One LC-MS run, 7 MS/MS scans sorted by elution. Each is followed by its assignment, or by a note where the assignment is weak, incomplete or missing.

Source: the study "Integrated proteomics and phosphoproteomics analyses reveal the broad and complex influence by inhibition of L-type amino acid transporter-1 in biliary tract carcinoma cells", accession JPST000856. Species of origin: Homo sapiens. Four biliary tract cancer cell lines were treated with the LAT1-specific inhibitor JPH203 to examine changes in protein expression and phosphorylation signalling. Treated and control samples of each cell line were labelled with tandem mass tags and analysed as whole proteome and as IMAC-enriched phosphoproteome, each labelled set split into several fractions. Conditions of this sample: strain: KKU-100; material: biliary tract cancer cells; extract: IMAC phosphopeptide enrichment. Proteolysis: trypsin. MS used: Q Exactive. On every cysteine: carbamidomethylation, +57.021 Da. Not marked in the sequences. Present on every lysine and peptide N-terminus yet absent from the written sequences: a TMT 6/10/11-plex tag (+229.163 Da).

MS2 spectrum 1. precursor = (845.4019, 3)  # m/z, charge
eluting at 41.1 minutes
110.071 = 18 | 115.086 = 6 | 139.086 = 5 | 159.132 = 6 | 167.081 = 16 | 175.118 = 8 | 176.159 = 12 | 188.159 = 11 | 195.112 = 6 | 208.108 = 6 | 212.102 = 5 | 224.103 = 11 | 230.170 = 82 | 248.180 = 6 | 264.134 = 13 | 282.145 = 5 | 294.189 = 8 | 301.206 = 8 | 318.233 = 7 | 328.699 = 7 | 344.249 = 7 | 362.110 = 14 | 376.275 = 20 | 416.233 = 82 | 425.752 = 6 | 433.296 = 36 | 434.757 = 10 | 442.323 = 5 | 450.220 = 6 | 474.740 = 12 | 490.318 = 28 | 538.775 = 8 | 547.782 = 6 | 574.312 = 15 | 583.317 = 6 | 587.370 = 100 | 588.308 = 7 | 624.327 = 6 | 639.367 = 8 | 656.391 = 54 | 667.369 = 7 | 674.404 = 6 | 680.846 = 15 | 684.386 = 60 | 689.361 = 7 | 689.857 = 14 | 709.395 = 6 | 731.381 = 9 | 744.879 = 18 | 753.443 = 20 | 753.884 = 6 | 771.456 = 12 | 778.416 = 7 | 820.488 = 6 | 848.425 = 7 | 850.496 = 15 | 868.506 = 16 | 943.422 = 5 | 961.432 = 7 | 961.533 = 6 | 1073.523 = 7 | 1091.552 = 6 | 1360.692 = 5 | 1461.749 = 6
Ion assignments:
y1 +K: 376.275
y2 +G: 433.296
y3 +G: 490.318
y4 +P: 587.370
y4²⁺: 294.189
y7²⁺ +PPS(+79.97): 474.740
y8²⁺ +Q: 538.775
y11 +VAN: 1360.692
y11²⁺: 680.846
b1 +A: 301.206
b2 +D: 416.233
b4 +HR: 709.395
y5-H3PO4: 656.391
y5-H3PO4²⁺: 328.699
y6-H3PO4: 753.443
y7-H3PO4: 850.496
y7-H3PO4²⁺: 425.752
b5-H2O: 778.416
b9-H3PO4²⁺: 588.308
b12-H3PO4²⁺: 744.879
PP internal: 195.112
PN internal: 212.102
PPS(+79.97) internal: 362.110
imm. H: 110.071
tag ion: 230.170
Proposed sequence: ADHRSS(+79.97)PNVANQPPS(+79.97)PGGK, 45% / ADHRS(+79.97)SPNVANQPPS(+79.97)PGGK, 40% / ADHRS(+79.97)S(+79.97)PNVANQPPSPGGK, 10%
Protein: Afadin (AFDN, P55196)
Location: 1168-1186

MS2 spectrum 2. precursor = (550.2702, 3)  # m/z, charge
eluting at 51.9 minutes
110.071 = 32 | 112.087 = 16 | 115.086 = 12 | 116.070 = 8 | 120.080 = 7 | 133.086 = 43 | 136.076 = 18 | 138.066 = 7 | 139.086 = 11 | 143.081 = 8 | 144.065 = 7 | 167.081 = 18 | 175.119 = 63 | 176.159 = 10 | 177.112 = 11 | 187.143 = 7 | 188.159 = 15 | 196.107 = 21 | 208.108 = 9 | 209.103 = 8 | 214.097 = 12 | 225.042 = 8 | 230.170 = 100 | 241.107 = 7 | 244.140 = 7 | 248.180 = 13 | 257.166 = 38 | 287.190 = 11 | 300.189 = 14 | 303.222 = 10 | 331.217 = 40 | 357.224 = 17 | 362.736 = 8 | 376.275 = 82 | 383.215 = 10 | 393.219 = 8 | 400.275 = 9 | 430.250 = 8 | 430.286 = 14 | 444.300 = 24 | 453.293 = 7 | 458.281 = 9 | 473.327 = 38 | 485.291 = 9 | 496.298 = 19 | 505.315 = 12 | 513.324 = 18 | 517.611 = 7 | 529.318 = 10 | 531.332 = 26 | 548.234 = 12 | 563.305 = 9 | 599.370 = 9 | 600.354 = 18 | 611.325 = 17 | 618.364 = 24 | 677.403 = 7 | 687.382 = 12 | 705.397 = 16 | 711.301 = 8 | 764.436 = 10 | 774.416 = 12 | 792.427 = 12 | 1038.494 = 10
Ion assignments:
y1 +R: 175.119
b1 +T: 331.217
b2 +L: 444.300
b3 +S: 531.332
b4 +S: 618.364
b5 +S: 705.397
b6 +S: 792.427
b8 +MD: 1038.494
y4-H3PO4²⁺: 257.166
b3-H2O: 513.324
b4-H2O: 600.354
b5-H2O: 687.382
b6-H2O: 774.416
a1: 303.222
a5: 677.403
a6: 764.436
prec-H3PO4³⁺: 517.611
imm. R-NH3: 112.087
tag ion: 230.170
Proposed sequence: TLSSSSMDLS(+79.97)RR, 98%
Monoisotopic mass: 1647.7854 Da
Intensity explained: 42%
Protein: Kinesin light chain 2 (KLC2, Q9H0B6)
Location: 606-617

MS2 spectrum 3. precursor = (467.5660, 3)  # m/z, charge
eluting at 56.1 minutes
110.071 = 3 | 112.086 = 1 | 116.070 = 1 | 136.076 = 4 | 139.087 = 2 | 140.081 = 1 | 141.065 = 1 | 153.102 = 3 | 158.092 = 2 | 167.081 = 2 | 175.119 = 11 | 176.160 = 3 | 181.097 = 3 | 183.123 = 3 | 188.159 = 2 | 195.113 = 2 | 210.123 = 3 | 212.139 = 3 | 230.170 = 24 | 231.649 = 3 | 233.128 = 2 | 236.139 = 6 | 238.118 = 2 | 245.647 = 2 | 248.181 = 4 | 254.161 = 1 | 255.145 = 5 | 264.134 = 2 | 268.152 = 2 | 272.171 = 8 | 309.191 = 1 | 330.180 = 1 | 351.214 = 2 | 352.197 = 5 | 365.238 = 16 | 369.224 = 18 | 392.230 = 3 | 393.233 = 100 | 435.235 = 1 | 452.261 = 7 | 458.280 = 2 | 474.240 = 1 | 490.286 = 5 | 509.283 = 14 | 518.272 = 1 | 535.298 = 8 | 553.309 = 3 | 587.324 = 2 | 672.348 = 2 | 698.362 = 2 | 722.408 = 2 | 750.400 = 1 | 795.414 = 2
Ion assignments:
y1 +R: 175.119
y2 +P: 272.171
y3 +P: 369.224
b1 +Y: 393.233
b2 +P: 490.286
b4 +PY: 750.400
y1-NH3: 158.092
y2-H2O: 254.161
y2-NH3: 255.145
y3-H2O: 351.214
y3-NH3: 352.197
y4-H3PO4: 452.261
y5-H3PO4: 553.309
a1: 365.238
a4: 722.408
PP internal: 195.113
imm. R-NH3: 112.086
imm. Y: 136.076
tag ion: 230.170
Proposed sequence: YPPYTT(+79.97)PPR, 95%
Monoisotopic mass: 1399.6740 Da
Intensity explained: 70%
Protein: Kinesin-like protein KIF1C (KIF1C, O43896)
Location: 1078-1086

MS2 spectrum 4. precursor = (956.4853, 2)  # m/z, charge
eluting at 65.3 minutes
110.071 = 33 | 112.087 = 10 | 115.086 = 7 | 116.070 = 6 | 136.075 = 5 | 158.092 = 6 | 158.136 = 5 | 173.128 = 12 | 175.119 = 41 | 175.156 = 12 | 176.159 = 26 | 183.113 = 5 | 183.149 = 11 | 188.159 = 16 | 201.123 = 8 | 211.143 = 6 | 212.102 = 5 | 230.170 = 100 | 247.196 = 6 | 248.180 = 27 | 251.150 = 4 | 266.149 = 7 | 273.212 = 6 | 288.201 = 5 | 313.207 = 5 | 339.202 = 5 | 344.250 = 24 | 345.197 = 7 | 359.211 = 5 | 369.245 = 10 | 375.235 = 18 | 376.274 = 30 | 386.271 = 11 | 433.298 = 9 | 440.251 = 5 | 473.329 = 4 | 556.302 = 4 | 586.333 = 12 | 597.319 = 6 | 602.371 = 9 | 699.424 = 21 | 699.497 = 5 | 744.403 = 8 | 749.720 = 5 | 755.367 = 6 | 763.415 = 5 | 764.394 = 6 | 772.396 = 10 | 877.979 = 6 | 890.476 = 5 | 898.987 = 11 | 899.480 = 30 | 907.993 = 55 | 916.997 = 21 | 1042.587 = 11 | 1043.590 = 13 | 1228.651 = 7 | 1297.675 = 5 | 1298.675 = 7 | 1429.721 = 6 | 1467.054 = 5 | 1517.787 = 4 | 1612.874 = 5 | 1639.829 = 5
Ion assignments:
y1 +R: 175.119
y2 +I: 288.201
y3 +S: 375.235
y9: 1042.587
y11 +GE: 1228.651
b1 +R: 386.271
y1-NH3: 158.092
y12-H3PO4: 1297.675
b3-H3PO4: 586.333
b5-H3PO4: 772.396
imm. R-NH3: 112.087
tag ion: 230.170
y9+i: 1043.590
y12-H3PO4+i: 1298.675
Proposed sequence: RMS(+79.97)GEPIQTVESIR, 99%
Monoisotopic mass: 1910.9488 Da
Intensity explained: 32%
Protein: Regulation of nuclear pre-mRNA domain-containing protein 2 (RPRD2, Q5VT52)
Location: 1097-1110

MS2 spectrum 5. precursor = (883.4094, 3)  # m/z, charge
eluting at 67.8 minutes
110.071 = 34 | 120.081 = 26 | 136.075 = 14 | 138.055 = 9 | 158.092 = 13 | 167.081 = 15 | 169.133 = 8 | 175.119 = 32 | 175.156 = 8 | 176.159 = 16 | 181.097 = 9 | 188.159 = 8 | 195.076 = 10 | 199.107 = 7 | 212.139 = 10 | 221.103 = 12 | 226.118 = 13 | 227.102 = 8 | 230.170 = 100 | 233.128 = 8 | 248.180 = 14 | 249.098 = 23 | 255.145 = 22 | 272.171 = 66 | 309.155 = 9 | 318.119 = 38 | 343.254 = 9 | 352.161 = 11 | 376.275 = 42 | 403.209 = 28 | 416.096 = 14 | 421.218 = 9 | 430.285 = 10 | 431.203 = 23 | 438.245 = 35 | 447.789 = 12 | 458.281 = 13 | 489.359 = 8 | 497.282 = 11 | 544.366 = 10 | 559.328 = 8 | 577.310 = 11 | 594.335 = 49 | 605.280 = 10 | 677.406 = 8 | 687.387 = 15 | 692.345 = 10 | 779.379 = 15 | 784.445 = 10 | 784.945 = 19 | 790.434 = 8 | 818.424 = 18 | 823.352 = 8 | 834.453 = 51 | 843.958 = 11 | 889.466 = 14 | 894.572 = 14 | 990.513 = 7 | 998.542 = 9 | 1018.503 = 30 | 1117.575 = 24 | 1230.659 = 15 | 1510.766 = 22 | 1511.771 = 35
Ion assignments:
y1 +K: 376.275
y4 +AET: 677.406
b4: 692.345
b5 +S: 779.379
tag ion: 230.170
Proposed sequence: TTMESIS(+79.97)NTSTQS(+79.97)LTAETK, 10% / TTMESIS(+79.97)NTS(+79.97)TQSLTAETK, 10% / TTMESIS(+79.97)NT(+79.97)STQSLTAETK, 5% / TTMESIS(+79.97)NTST(+79.97)QSLTAETK, 5%

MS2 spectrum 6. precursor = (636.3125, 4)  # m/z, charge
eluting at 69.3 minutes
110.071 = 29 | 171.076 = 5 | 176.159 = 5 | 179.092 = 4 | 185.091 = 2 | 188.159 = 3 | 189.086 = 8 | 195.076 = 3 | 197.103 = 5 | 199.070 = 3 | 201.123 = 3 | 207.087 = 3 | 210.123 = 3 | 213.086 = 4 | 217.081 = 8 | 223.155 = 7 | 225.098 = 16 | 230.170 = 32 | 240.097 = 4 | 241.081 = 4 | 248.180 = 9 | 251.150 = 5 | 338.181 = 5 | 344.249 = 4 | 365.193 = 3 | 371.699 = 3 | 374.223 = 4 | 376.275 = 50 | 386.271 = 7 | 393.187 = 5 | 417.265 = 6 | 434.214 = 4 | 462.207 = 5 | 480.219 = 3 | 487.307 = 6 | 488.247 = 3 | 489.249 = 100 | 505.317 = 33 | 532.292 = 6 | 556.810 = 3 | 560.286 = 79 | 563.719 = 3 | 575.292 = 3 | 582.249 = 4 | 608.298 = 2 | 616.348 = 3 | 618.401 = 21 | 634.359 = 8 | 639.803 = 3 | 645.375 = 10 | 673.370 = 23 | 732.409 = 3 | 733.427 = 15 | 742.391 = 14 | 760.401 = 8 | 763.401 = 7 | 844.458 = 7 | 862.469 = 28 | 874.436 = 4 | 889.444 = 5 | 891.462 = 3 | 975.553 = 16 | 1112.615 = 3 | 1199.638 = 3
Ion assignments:
y1 +K: 376.275
y2 +E: 505.317
y3 +L: 618.401
y4 +D: 733.427
y5 +E: 862.469
y6 +I: 975.553
y7 +H: 1112.615
y7²⁺: 556.810
y8 +S: 1199.638
b2 +GS: 374.223
b3 +D: 489.249
b4 +A: 560.286
b5 +L: 673.370
b6 +S: 760.401
b7 +E: 889.444
y2-H2O: 487.307
y5-H2O: 844.458
b6-H2O: 742.391
a4: 532.292
a5: 645.375
a6: 732.409
SE-CO internal: 189.086
SH-CO internal: 197.103
SE-H2O internal: 199.070
LS internal: 201.123
SH-H2O internal: 207.087
SE internal: 217.081
HI-CO internal: 223.155
SH internal: 225.098
HI internal: 251.150
SHI internal: 338.181
imm. H: 110.071
tag ion: 230.170
Proposed sequence: GSDALSETS(+79.97)SVSHIEDLEK, 35% / GSDALSETSS(+79.97)VSHIEDLEK, 30% / GSDALSET(+79.97)SSVSHIEDLEK, 30%
Protein: Pyridoxal-dependent decarboxylase domain-containing protein 1 (PDXDC1, Q6P996)
Location: 713-731

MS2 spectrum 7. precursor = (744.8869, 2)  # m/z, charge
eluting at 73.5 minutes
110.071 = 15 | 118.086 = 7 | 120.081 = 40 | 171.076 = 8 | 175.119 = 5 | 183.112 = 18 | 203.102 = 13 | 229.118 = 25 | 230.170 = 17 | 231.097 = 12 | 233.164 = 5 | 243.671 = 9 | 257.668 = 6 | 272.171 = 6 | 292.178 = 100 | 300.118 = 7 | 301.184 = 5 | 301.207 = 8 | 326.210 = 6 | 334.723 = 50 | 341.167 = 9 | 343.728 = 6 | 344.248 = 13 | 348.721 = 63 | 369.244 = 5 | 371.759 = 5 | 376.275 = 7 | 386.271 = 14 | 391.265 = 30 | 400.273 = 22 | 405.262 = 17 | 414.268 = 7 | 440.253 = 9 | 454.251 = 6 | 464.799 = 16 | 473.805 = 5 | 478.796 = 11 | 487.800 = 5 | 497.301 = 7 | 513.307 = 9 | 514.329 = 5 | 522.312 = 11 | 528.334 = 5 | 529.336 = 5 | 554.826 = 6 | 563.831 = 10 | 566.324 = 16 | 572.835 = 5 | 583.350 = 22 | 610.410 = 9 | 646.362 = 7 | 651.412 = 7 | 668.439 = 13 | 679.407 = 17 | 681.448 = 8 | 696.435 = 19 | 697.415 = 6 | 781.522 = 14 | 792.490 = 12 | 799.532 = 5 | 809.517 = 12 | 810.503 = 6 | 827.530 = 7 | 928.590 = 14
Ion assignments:
y1 +V: 118.086
b1 +R: 386.271
b2 +Q: 514.329
b5²⁺ +S(+79.97)IL: 454.251
y2-H2O: 229.118
b2-NH3: 497.301
b3-H3PO4: 583.350
b4-H3PO4: 696.435
b5-H3PO4: 809.517
b5-H3PO4²⁺: 405.262
b6-H3PO4²⁺: 478.796
b7-H3PO4²⁺: 522.312
b8-H3PO4²⁺: 572.835
imm. F: 120.081
tag ion: 230.170
Proposed sequence: RQS(+79.97)ILFSTEV, 98%
Monoisotopic mass: 1487.7588 Da
Intensity explained: 25%
Protein: Breakpoint cluster region protein (BCR, P11274)
Location: 1262-1271